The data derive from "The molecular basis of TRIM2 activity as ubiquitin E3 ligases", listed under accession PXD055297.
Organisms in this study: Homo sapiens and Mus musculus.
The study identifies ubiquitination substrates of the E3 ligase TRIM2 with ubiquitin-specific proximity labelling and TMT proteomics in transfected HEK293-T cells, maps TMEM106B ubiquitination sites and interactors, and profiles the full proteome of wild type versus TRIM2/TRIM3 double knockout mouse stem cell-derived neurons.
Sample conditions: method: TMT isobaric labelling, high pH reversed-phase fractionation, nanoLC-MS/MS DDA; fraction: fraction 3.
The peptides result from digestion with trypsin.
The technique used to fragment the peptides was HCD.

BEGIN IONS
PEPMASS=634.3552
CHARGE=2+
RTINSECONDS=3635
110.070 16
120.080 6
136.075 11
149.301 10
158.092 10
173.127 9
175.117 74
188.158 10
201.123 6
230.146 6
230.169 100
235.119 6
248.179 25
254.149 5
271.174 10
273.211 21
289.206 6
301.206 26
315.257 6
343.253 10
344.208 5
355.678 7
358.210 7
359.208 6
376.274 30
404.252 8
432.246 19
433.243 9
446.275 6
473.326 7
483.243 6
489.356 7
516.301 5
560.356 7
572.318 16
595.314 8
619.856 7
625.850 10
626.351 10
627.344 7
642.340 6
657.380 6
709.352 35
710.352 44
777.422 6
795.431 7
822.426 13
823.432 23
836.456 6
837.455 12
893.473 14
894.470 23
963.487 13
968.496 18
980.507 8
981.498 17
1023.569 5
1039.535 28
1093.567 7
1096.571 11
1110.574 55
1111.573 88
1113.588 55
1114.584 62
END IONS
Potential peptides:
* (+229.16)-AMYNLASLR [confident]
Modifications: a TMT 6/10/11-plex tag on the N-terminus; Formula: C53[13C]4H95N14[15N]O15S; Cleavage: one end was not made by the enzyme
Assignments:
- y1, 175.117
- y4, 446.275
- y7, 836.456
- b1, 301.206
- b2, 432.246
- b3, 595.314
- b4, 709.352
- b5, 822.426
- b6, 893.473
- b7, 980.507
- y1-NH3, 158.092
- y2-NH3, 271.174
- y3-NH3, 358.210
- b7-NH3, 963.487
- a1, 273.211
- a2, 404.252
- precursor-NH3 2+, 625.850
- imm Y, 136.075
- intact tag, 230.169
- precursor-NH3 2+ M+1, 626.351